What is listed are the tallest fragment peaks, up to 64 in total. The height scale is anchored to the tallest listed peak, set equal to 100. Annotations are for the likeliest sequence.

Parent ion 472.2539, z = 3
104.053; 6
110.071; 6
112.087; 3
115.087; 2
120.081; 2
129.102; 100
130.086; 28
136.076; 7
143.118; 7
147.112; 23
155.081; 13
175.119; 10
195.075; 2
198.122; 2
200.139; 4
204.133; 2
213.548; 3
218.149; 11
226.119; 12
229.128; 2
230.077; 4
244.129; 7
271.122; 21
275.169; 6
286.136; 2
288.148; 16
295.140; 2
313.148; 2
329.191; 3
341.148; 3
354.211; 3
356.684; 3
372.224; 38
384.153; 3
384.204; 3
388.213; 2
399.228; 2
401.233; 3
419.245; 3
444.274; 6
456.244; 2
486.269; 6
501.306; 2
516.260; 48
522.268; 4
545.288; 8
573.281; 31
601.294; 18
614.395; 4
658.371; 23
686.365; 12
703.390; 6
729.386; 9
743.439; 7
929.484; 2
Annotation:
* 147.112 = y1 +K
* 218.149 = y2 +A
* 275.169 = y3 +G
* 372.224 = y4 +P
* 486.269 = y5 +N
* 601.294 = y6 +D
* 729.386 = y7 +K
* 288.148 = b2 +MR
* 401.233 = b3 +L
* 516.260 = b4 +N(+0.98)
* 573.281 = b5 +G
* 686.365 = b6 +I
* 929.484 = b8 +KD
* 522.268 = b9²⁺ +N
* 129.102 = y1-H2O
* 130.086 = y1-NH3
* 200.139 = y2-H2O
* 354.211 = y4-H2O
* 356.684 = y7-NH3²⁺
* 271.122 = b2-NH3
* 384.204 = b3-NH3
* 456.244 = b8-H2O²⁺
* 545.288 = a5
* 658.371 = a6
* 155.081 = internal PG
* 226.119 = internal PGA
* 230.077 = internal DN
* 244.129 = internal KD
* 384.153 = internal DNPG
* 104.053 = M immonium
* 112.087 = R-NH3 immonium
Potential peptides:
- MRLN(+0.98)GIKDNPGAK, confident
PTMs: deamidation on N4
Monoisotopic mass: 1413.7398 Da
Precursor error: +0.0 ppm
Intensity explained: 84%
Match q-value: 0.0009
Precursor neutral mass: 1413.740 Da

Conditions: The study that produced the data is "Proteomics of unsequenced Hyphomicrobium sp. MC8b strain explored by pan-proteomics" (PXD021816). Sampled organism(s): Hyphomicrobium sp. MC8b. Sample conditions: strain: MC8b; material: cells; medium: mineral minimal medium; time: exponential phase; genome: PRJEB40967. Proteins were cut into peptides with trypsin. The peptides were measured on Q Exactive HF.